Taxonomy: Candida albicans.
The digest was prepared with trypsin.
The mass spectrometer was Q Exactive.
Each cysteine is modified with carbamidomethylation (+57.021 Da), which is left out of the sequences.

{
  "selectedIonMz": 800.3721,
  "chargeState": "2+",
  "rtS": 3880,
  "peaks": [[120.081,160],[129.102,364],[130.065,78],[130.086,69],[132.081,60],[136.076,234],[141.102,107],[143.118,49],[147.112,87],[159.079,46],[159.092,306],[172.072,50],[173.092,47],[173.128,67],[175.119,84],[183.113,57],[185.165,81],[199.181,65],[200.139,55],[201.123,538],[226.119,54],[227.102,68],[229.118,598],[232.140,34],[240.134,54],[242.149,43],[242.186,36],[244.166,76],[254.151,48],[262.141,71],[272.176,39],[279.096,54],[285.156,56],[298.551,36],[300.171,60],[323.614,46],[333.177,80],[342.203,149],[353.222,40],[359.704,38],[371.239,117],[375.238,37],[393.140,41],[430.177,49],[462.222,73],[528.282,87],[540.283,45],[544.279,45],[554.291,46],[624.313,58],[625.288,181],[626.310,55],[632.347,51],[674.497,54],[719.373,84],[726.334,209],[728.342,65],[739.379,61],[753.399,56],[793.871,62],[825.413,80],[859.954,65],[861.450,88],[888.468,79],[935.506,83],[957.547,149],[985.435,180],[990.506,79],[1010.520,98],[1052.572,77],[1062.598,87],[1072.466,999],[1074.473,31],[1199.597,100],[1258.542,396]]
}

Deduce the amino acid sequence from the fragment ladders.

With a charge of 2+, the precursor at m/z 800.3721 amounts to 1598.730 Da as a neutral molecule.

We read the y series from the C-terminus, starting from water plus a proton (19.018):
y1 147.112: +128.094 = K
y2 262.141: +115.029 = D
y3 333.177: +71.036 = A
y4 462.222: +129.045 = E
y5 625.288: +163.066 = Y
y6 726.334: +101.046 = T
y7 825.413: +99.079 = V
y8 985.435: +160.022 = C(+57.02)
y9 1072.466: +87.031 = S
y10 1258.542: +186.076 = W
Difference between MH+ and the last y ion: 341.19 = a gap that this step does not resolve

b ladder, starting at 1.007 for a proton, read from the N-terminus:
b2 229.118: +228.111 = tentatively D + L/I, or E + V, or M + P, order unknown
b3 342.203: +113.085 = L/I
b4 528.282: +186.079 = W

What the steps support is [228.111 Da]LWSCVTYEADK; they leave the rest open. Each L may be isoleucine.

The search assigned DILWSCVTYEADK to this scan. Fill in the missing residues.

The gap of 228.111 is DI, calculated 228.111.
Peptide mass: 1598.729 Da (calculated).

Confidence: 0.99
Peak assignments:
y1-H2O 129.102
y1-NH3 130.086
immonium Y 136.076
y1 147.112
immonium W 159.092
a2 201.123
b2 229.118
y2 262.141
internal LW-CO 272.176
internal LW 300.171
y3 333.177
b3 342.203
y4 462.222
b4 528.282
y5 625.288
y6 726.334
y7 825.413
y8 985.435
y9 1072.466
y10 1258.542